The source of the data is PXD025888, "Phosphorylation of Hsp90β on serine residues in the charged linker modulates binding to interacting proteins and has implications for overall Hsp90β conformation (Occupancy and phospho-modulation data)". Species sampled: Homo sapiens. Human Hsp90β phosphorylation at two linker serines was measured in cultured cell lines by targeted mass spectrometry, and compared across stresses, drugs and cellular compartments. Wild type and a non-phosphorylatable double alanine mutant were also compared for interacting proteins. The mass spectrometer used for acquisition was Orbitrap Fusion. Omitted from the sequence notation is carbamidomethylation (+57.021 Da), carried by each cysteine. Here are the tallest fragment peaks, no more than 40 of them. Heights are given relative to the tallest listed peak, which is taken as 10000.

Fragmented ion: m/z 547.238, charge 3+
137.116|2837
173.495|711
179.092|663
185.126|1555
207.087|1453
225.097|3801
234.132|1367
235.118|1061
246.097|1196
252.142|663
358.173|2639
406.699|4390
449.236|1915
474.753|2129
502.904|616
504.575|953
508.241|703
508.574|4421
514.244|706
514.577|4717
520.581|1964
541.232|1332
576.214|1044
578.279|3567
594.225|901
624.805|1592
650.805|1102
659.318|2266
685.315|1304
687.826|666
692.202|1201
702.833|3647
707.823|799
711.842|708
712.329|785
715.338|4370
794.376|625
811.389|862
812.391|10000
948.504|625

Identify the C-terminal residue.
The residue is arginine (R).

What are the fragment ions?
185.126 y1
449.236 y3
578.279 y4
715.338 y5
358.173 y5++
812.391 y6
406.699 y6++
948.504 y7
474.753 y7++
624.805 y10++
225.097 b2
692.202 b6
794.376 y6-H2O
659.318 y11-H3PO4++
702.833 y12-H3PO4++
207.087 b2-H2O
594.225 b6-H3PO4
514.577 parent-H3PO4+++
541.232 parent-H2O+++
235.118 PH internal
252.142 DK(+8.01) internal

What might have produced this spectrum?
HSS(+79.97)GQDK(+8.01)PHETYR(+10.01) - firm, 98%